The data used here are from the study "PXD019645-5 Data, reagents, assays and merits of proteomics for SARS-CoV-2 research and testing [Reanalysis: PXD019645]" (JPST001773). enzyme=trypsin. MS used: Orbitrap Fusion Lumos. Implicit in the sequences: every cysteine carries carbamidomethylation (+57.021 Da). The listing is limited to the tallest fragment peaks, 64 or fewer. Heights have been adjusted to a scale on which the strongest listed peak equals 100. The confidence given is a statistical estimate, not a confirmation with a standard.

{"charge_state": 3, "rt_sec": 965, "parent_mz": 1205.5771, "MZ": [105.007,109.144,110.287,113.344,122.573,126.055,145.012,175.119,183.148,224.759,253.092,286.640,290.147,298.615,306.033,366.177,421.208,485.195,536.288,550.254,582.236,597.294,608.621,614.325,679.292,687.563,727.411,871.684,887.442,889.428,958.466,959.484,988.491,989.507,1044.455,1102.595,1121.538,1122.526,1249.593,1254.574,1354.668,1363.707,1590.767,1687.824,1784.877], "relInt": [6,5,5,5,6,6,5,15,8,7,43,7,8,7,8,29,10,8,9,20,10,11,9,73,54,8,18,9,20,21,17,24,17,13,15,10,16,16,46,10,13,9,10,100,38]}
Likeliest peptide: DHLPPPEEEPLVLM(+15.99)CGPPPMIQYACLPNLDR (very likely, 90%)
Molecular formula: C159H248N40O48S4
Calculated mass: 3613.7078 Da
Intensity explained: 69%
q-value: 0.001
Observed mass: 3613.709 Da
Residues the ladder does not order: D1-H2, P4-E9, P10-G16, P19-I21, P27-L29
Ion assignments: 175.119 is y1 | 253.092 is b2 | 290.147 is y2 | 366.177 is b3 | 421.208 is internal-PPPE | 536.288 is internal-PPPMI | 582.236 is internal-PPEEE | 597.294 is y5-NH3 | 614.325 is y5 | 679.292 is internal-PPPEEE | 727.411 is y6 | 887.442 is y7 | 958.466 is y8 | 1044.455 is b9 | 1121.538 is y9 | 1122.526 is y19-H2O++ | 1249.593 is y10 | 1590.767 is y13 | 1687.824 is y14 | 1784.877 is y15